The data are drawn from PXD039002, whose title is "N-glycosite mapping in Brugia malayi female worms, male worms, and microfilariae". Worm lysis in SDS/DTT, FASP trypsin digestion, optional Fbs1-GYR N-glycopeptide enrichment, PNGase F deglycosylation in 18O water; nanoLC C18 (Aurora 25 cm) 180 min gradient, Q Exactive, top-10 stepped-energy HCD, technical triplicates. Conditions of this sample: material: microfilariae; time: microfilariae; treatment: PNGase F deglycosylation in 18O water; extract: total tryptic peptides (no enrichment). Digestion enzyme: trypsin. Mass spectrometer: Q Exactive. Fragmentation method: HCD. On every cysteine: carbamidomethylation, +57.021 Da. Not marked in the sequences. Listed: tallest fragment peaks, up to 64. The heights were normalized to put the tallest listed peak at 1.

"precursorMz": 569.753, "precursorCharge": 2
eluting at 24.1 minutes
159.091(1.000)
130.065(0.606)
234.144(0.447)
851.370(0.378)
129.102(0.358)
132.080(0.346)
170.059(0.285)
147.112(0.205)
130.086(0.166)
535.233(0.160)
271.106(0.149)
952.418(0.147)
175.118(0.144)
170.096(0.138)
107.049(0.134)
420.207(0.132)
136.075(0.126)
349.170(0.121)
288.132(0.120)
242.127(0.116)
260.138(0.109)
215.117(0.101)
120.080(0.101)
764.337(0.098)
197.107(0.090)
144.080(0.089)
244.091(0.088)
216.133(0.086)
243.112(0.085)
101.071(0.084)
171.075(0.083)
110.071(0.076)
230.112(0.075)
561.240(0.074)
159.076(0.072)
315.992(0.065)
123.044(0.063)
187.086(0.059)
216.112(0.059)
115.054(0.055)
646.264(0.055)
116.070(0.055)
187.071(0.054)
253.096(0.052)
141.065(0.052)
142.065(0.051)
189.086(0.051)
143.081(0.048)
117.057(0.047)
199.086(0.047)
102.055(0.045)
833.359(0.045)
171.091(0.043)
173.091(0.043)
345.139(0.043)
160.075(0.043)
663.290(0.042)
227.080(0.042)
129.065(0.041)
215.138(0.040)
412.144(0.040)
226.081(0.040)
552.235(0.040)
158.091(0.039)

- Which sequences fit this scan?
  WTSTQDADSK (0.99)

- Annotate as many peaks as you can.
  {"immonium Q": 101.07, "y1-18": 129.10, "y1-17": 130.09, "y1": 147.11, "internal-DA-28": 159.08, "immonium W": 159.09, "internal-TS-18": 171.08, "internal-DA": 187.07, "internal-TS": 189.09, "y2-18": 216.13, "internal-TQ": 230.11, "y2": 234.14, "internal-QD": 244.09, "a2": 260.14, "b2": 288.13, "internal-TQD": 345.14, "y3": 349.17, "y4": 420.21, "y5": 535.23, "precursor-17^2": 561.24, "y6-17": 646.26, "y6": 663.29, "y7": 764.34, "y8-18": 833.36, "y8": 851.37, "y9": 952.42}

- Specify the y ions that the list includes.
  y1, y2, y3, y4, y5, y6, y7, y8 and y9.

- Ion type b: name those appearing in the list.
  b2.

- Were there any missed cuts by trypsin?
  No missed cleavages.

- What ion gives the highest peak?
  The peak at m/z 159.091 belongs to immonium W, i.e. the immonium ion of tryptophan.